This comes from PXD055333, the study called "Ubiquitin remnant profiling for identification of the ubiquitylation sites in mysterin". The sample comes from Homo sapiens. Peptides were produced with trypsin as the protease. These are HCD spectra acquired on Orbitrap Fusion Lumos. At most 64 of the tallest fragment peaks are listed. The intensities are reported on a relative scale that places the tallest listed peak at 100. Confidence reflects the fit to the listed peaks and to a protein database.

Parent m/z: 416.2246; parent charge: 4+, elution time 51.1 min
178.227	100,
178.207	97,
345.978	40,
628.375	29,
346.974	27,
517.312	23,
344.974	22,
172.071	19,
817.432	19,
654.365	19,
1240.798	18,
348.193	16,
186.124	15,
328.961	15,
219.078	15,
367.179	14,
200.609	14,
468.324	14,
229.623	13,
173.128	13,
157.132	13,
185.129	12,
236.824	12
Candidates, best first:
1) ALYNIGNVYHAK[+114.0429]GK	probable
2) ALYNLGNVYHAK[+114.0429]GK	unlikely
Leucine and isoleucine cannot be told apart here.
PTMs: a diglycine remnant of ubiquitin on K12; Molecular formula: C75H116N22O21; Calculated mass: 1660.8685 Da; Intensity explained: 20%; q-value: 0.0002; Order not shown by the fragments: A1-L2, N4-V8, A11-K14
Peak annotations, assuming the first:
178.227	100 [?],
178.207	97 [?],
345.978	40 [?],
628.375	29 [?],
346.974	27 [?],
517.312	23 [y4],
344.974	22 [?],
172.071	19 [?],
817.432	19 [y6],
654.365	19 [y5],
1240.798	18 [?],
348.193	16 [b3],
186.124	15 [y2-18],
328.961	15 [?],
219.078	15 [?],
367.179	14 [?],
200.609	14 [?],
468.324	14 [?],
229.623	13 [?],
173.128	13 [?],
157.132	13 [a2],
185.129	12 [b2],
236.824	12 [?]